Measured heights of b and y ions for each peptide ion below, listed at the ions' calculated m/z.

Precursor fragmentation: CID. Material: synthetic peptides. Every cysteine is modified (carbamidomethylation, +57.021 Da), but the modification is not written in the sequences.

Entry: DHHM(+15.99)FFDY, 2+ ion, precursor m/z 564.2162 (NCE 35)
182.081 5 y1
253.093 3 b2
297.108 13 y2
342.632 3 b5++
390.152 3 b3
416.166 7 b6++
444.177 4 y3
473.679 100 b7++
506.703 4 y7++
537.187 6 b4
591.245 2 y4
684.256 9 b5
738.280 1 y5
831.324 18 b6
875.339 2 y6
946.351 11 b7

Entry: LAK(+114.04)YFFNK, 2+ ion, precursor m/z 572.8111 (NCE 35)
185.128 7 b2
261.156 15 y2
408.224 25 y3
427.266 54 b3
442.737 3 b6++
480.751 100 y6++
499.758 1 b7++
516.269 74 y7++
555.293 51 y4
590.330 15 b4
718.356 67 y5
737.398 18 b5
884.466 25 b6
960.494 26 y6
998.509 12 b7
1031.531 4 y7

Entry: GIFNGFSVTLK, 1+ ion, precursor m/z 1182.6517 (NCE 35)
361.245 20 y3
432.224 2 b4
460.313 28 y4
489.246 28 b5
547.345 74 y5
636.314 7 b6
694.413 21 y6
723.346 21 b7
751.435 73 y7
822.414 17 b8
865.478 70 y8
923.462 54 b9
1012.546 100 y9
1036.546 58 b10
1125.630 3 y10

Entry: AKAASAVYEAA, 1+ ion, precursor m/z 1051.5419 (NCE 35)
429.246 1 b5
500.283 4 b6
599.351 26 b7
710.336 3 y7
762.414 28 b8
781.373 1 y8
891.457 66 b9
962.494 100 b10